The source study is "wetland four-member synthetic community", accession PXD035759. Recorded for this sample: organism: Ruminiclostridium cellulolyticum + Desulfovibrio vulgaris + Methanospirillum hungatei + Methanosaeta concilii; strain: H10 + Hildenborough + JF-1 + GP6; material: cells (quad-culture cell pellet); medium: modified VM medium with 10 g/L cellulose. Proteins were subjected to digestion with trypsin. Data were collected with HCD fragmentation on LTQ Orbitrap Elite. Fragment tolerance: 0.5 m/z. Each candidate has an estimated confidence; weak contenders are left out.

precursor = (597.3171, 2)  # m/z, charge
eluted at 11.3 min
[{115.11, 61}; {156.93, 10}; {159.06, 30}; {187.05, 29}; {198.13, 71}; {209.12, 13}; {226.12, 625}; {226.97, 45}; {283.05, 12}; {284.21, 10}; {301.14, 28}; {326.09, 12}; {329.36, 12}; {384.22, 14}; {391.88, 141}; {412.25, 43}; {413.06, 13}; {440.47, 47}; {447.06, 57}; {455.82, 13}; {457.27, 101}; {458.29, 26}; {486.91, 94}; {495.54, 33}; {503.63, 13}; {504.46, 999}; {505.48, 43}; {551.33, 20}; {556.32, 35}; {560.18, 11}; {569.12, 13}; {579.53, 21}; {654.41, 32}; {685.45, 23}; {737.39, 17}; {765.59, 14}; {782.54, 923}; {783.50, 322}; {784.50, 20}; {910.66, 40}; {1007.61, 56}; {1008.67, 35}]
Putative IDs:
1) GEPQPEVPGRK, 99%
Modified residues: none; Molecular formula: C51H84N16O17; Explained intensity: 68%; Bond coverage: 6 of 10; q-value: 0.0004; From protein: DUF2089 domain-containing protein (Ccel_0253, B8I560); Taxon: Ruminiclostridium cellulolyticum; Measured neutral mass: 1192.620 Da; Order not fixed by the main ion series: G1-E2, P8-K11
Peak assignments: 159.06 a(2), 187.05 b(2), 391.88 y(7) 2+, 412.25 b(4), 413.06 b(4) 13C, 457.27 y(4), 458.29 y(4) 13C, 504.46 y(9) 2+, 556.32 y(5), 685.45 y(6), 737.39 b(7), 782.54 y(7), 783.50 y(7) 13C, 910.66 y(8), 1007.61 y(9), 1008.67 y(9) 13C